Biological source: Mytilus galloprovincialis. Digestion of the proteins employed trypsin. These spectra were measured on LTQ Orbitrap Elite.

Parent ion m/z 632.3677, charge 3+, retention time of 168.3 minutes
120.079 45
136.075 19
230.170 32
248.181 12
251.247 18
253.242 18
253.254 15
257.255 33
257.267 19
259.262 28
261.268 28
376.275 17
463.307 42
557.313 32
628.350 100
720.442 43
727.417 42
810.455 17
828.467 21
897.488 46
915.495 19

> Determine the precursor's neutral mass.
Evaluating 3 × (m/z − 1.00728) gives 1894.081 Da.

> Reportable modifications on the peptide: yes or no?
The answer is yes: a TMT 6/10/11-plex tag on the N-terminus and a TMT 6/10/11-plex tag on K14.

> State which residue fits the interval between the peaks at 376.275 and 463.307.
The gap comes to 87.032. The residue that fits is serine (S), residue mass 87.032.

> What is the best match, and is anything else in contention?
[+229.1629]-TPEAVTSFLSGLSK[+229.1629]
How sure: very strong, 99%

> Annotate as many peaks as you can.
y1+ +K[+229.1629] (376.275); y2+ +S (463.307); y5+ +SGL (720.442); b3+ +[+229.1629]-TPE (557.313); b4+ +A (628.350); b5+ +V (727.417); b6+ +T (828.467); b7+ +S (915.495); b6-H2O+ (810.455); b7-H2O+ (897.488); Imm-F (120.079); intact tag (230.170)

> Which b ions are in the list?
b3, b4, b5, b6 and b7.

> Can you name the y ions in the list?
y1, y2 and y5.